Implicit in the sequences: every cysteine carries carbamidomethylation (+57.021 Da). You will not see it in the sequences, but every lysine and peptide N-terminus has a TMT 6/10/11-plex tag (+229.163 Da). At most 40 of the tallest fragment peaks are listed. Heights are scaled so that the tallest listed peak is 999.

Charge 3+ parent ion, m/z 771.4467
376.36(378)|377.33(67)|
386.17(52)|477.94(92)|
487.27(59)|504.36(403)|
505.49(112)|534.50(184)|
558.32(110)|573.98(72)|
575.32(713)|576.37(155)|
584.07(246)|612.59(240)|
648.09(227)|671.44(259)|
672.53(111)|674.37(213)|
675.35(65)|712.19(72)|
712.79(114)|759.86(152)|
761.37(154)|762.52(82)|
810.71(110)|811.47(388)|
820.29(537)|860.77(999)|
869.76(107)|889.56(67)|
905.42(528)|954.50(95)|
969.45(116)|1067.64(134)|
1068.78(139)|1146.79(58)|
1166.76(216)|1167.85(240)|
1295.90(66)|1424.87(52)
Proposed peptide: LSQIPDALVGAEQSVAQK
Posterior probability: 0.99
Precursor error: +1.3 ppm
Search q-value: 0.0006
Species: Paratrimastix pyriformis
Peak labels:
376.36 → y1
377.33 → y1 isotope
477.94 → b7²⁺
487.27 → y2-NH3
504.36 → y2
505.49 → y2 isotope
534.50 → b8²⁺
558.32 → b3
573.98 → y9²⁺
575.32 → y3
576.37 → y3 isotope
584.07 → b9²⁺
612.59 → b10²⁺
648.09 → b11²⁺
671.44 → b4
672.53 → b4 isotope
674.37 → y4
675.35 → y4 isotope
712.79 → b12²⁺
761.37 → y5
762.52 → y5 isotope
820.29 → b14²⁺
860.77 → b15-H2O²⁺
869.76 → b15²⁺
889.56 → y6
905.42 → b16²⁺
954.50 → b7
969.45 → b17²⁺
1067.64 → b8
1146.79 → y9
1166.76 → b9

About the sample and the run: The sample is from Paratrimastix pyriformis. Sample conditions: material: cells; tmt channels: differential centrifugation subcellular fractions (LOPIT). For digestion, trypsin was used. Recorded with CID fragmentation (instrument: Orbitrap Fusion). The fragment scans are low resolution (about ±0.5 m/z).